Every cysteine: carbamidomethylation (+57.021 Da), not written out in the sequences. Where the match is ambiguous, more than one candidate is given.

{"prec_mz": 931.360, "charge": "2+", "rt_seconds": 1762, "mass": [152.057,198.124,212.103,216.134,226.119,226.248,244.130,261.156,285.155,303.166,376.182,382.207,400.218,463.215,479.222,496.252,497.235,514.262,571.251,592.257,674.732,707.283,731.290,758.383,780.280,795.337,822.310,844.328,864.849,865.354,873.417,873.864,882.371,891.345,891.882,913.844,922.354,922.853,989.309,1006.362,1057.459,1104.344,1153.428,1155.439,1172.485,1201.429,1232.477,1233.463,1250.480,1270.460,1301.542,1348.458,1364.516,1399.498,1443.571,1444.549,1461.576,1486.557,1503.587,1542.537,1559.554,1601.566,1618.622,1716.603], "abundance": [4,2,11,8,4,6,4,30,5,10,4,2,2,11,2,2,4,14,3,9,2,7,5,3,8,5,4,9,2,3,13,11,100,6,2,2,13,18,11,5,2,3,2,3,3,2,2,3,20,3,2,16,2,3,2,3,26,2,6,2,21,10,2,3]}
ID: SSKPNPFDS[Phospho]DDESDNK
Posterior probability: 0.99
Other contenders: none
Intensity explained: 87% | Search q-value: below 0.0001 | Order not shown by the fragments: P6-F7, N15-K16
Peak identities:
| m/z | ion |
|---|---|
| 198.124 | int. SK-H2O |
| 212.103 | int. PN |
| 216.134 | int. SK |
| 244.130 | y2-NH3 |
| 261.156 | y2 |
| 285.155 | b3-H2O |
| 303.166 | b3 |
| 376.182 | y3 |
| 382.207 | b4-H2O |
| 400.218 | b4 |
| 463.215 | y4 |
| 496.252 | b5-H2O |
| 497.235 | b5-NH3 |
| 514.262 | b5 |
| 571.251 | int. PNPFD |
| 592.257 | y5 |
| 674.732 | y11++ |
| 707.283 | y6 |
| 731.290 | y13-H3PO4++ |
| 758.383 | b7 |
| 780.280 | y13++ |
| 795.337 | y14-H3PO4++ |
| 822.310 | y7 |
| 844.328 | y14++ |
| 873.417 | b8 |
| 882.371 | p-H3PO4++ |
| 922.354 | p-H2O++ |
| 922.853 | p-NH3++ |
| 989.309 | y8 |
| 1006.362 | y9-H3PO4 |
| 1057.459 | b10-H3PO4 |
| 1104.344 | y9 |
| 1153.428 | y10-H3PO4 |
| 1155.439 | b10 |
| 1172.485 | b11-H3PO4 |
| 1250.480 | y11-H3PO4 |
| 1270.460 | b11 |
| 1348.458 | y11 |
| 1364.516 | y12-H3PO4 |
| 1399.498 | b12 |
| 1461.576 | y13-H3PO4 |
| 1503.587 | b14-H3PO4 |
| 1542.537 | y13-NH3 |
| 1559.554 | y13 |
| 1601.566 | b14 |

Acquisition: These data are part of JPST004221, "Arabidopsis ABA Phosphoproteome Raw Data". This sample is of Arabidopsis thaliana origin. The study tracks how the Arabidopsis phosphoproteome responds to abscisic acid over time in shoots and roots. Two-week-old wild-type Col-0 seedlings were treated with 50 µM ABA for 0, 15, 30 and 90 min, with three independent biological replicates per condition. Conditions of this sample: strain: Col-0; genotype: wild type; material: root; treatment: abscisic acid (ABA); dose: 50 µM; time: 0 min; extract: phosphopeptide enrichment (HAMMOC). Digestion of the proteins employed trypsin. Precursors were fragmented using HCD; instrument: Q Exactive.